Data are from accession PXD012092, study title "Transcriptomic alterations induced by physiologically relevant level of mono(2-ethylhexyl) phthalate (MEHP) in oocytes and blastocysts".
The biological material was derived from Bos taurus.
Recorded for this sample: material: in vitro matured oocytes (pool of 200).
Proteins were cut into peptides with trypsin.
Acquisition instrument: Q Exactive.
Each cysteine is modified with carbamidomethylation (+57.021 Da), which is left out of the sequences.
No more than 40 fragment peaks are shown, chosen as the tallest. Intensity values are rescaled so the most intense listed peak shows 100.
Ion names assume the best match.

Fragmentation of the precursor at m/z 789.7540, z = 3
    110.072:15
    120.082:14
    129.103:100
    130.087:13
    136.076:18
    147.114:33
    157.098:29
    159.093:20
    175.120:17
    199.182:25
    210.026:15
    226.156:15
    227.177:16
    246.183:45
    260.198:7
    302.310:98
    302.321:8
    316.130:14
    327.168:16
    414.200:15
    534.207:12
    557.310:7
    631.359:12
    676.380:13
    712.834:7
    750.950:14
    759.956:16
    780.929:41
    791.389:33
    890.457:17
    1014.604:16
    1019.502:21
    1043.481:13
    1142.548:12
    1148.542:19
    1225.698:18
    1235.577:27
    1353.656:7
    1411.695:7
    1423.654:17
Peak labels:
y1 +K	147.114
y2 +V	246.183
y9	1014.604
y11 +PN	1225.698
b2 +WE	316.130
b4 +KL	557.310
b9	1043.481
b10 +V	1142.548
b12 +PN	1353.656
y1-H2O	129.103
y1-NH3	130.087
imm(F)	120.082
imm(W)	159.093
Best candidate: WEKLEGQGDVPNPKPFIADVK
Assignment confidence: 0.90
Also possible: n/a
Modifications: none | Formula: C109H167N27O32 | Error: +5.5 ppm | From protein: Protein SGT1 homolog (SUGT1, Q2KIK0) | Neutral mass: 2366.240 Da